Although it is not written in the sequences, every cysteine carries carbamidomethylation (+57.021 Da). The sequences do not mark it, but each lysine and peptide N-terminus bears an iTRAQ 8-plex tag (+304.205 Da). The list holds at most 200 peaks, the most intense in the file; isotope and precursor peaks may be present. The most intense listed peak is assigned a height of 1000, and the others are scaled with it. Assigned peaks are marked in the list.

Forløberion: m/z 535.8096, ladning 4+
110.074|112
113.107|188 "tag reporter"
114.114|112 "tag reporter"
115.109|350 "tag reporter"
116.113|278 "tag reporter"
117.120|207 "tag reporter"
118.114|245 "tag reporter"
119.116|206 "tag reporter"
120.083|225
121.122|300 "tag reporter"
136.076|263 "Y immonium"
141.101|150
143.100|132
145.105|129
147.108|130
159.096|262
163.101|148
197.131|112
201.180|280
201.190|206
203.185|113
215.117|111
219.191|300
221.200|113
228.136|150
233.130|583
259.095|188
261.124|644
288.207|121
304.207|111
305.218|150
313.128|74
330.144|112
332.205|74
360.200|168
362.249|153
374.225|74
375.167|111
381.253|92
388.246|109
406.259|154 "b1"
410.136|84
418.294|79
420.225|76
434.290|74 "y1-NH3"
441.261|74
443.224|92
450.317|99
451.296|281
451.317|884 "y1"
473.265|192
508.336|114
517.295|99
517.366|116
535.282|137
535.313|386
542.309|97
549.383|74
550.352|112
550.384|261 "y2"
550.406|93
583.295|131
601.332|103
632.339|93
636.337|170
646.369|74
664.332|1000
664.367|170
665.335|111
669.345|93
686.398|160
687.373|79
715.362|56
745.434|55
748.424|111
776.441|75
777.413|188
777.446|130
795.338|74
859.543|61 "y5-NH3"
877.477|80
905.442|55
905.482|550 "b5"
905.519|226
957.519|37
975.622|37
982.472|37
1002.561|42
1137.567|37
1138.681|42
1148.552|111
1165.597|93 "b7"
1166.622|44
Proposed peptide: TEELQPYVLNVVK
Confidence: 0.99
Modified residues: only the fixed ones | Molecular formula: C84[13C]14H162N22[15N]2O28 | Precursor error: -14.4 ppm | Backbone bonds with an ion: 5 of 12 | Observed mass: 2139.209 Da | Order not fixed by the main ion series: E2-Q5, P6-Y7, V8-V11

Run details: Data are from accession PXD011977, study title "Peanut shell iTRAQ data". Origin (species): Arachis hypogaea. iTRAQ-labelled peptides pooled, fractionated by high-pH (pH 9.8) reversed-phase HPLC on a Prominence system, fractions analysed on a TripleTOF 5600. Conditions of this sample: run type: fraction series; material: shell; extract: high-pH reversed-phase peptide fraction; itraq channels: mixed treatment conditions. The proteins had been digested by trypsin. MS/MS acquired on TripleTOF 5600.